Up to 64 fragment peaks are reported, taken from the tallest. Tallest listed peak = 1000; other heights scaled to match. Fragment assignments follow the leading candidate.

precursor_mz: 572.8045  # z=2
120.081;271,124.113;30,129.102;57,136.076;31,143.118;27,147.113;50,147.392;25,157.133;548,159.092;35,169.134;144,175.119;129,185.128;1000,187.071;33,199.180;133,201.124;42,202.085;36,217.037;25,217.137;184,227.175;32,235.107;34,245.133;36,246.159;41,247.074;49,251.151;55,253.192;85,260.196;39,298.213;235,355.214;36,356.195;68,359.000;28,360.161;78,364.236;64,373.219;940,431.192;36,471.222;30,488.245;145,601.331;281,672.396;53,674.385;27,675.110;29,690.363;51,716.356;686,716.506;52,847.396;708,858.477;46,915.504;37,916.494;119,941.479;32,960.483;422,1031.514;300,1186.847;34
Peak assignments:
| m/z | ion |
|---|---|
| 175.119 | y1 |
| 373.219 | y3 |
| 488.245 | y4 |
| 601.331 | y5 |
| 716.356 | y6 |
| 847.396 | y7 |
| 960.483 | y8 |
| 1031.514 | y9 |
| 185.128 | b2 |
| 298.213 | b3 |
| 356.195 | y3-NH3 |
| 471.222 | y4-NH3 |
| 157.133 | a2 |
| 217.137 | internal LM-CO |
| 245.133 | internal LM |
| 247.074 | internal MD |
| 360.161 | internal LMD |
| 431.192 | internal ALMD |
First choice: IALMDIDPTR 99%
PTMs: none; Theoretical neutral mass: 1143.5958 Da; Intensity explained: 76%; Taxon: Escherichia coli; Termini: one end was not made by the enzyme; Residues the ladder does not order: P8-T9

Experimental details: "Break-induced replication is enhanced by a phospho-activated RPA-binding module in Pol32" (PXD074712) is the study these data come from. Species listed for the study: Escherichia coli and Saccharomyces cerevisiae. Conditions of this sample: material: recombinant Trx-Pol32 RBM (aa 248-264) fusion protein expressed in E. coli; treatment: in vitro kinase reaction with TAP-tagged Cdc5. Digestion: trypsin. The instrument in this experiment was Orbitrap Exploris 480; ions were fragmented by HCD.